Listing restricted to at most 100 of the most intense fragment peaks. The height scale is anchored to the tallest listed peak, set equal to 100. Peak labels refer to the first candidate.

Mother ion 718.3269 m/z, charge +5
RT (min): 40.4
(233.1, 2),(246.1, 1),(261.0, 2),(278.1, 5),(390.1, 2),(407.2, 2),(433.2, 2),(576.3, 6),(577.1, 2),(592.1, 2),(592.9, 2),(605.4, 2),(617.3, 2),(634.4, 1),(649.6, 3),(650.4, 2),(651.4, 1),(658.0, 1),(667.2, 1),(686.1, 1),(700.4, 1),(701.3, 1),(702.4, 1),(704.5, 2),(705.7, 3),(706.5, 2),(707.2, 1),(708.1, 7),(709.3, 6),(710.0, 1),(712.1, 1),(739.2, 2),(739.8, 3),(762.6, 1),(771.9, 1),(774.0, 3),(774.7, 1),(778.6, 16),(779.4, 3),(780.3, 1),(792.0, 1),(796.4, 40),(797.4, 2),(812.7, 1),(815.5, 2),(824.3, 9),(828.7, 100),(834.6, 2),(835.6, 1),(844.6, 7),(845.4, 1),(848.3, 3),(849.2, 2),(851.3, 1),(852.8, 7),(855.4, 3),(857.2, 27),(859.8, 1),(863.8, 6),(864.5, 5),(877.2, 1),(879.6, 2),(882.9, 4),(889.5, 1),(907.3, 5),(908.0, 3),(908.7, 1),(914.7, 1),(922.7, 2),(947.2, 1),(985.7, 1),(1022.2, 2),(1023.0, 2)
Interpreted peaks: y6 at 779.4; y13++ at 815.5; b2 +YN at 278.1; b3 +E at 407.2; b7 at 828.7; b2-NH3 at 261.0; b5-NH3 at 617.3; b21-H2O+++ or b21-NH3+++ at 796.4; y6 13C at 780.3
Proposed peptides:
  YNEARPPNNGQKC[+71.0371]TESPSDEDYIKQFQ[+0.9840]EAR selected as M+1 (tentative)
  YNEARPPNNGQKC[+71.0371]TESPSDEDYIKQ[+0.9840]FQEAR selected as M+1 (speculative)
  YNEARPPNN[+0.9840]GQKC[+71.0371]TESPSDEDYIKQFQEAR selected as M+1 (speculative)

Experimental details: The sample analysed here came from Mus musculus. Sample details: material: purified recombinant protein (ISM1-His); genotype: recombinant His-tagged Ism1; method: LC-MS, 6220 time-of-flight. Protein cleavage by trypsin. Method used for fragmentation: CID. Fragment m/z values are accurate only to about 0.5.